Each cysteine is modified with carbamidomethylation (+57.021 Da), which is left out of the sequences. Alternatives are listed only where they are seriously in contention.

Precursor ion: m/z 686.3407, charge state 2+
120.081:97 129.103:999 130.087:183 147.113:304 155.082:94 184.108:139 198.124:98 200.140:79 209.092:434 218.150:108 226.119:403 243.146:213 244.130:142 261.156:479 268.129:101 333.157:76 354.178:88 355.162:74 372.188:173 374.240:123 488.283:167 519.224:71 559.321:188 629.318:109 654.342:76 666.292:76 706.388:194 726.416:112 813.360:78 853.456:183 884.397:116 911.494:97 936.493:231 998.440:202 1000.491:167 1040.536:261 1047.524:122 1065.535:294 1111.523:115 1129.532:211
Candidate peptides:
1. NKEM[+15.9949]FFANINK (99%)
Theoretical neutral mass: 1370.6653 Da
Error: +1.1 ppm
Explained intensity: 80%
Annotation: 120.081: immonium F | 129.103: y1-H2O | 130.087: y1-NH3 | 147.113: y1 | 226.119: b2-NH3 | 243.146: b2 | 244.130: y2-NH3 | 261.156: y2 | 333.157: FAN internal | 354.178: b3-H2O | 355.162: b3-NH3 | 372.188: b3 | 374.240: y3 | 488.283: y4 | 519.224: b4 | 559.321: y5 | 629.318: y10^2 | 654.342: precursor-CH4SO^2 | 666.292: b5 | 706.388: y6 | 813.360: b6 | 853.456: y7 | 884.397: b7 | 936.493: y8-CH4SO | 998.440: b8 | 1000.491: y8 | 1047.524: b9-CH4SO | 1065.535: y9-CH4SO | 1111.523: b9 | 1129.532: y9

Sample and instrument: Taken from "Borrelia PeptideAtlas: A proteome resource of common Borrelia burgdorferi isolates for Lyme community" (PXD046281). The biological material was derived from Borreliella burgdorferi. The sample: run type: fraction series; strain: B31-5A4; extract: total proteome, high pH reversed-phase fractionation; fraction: fraction 10.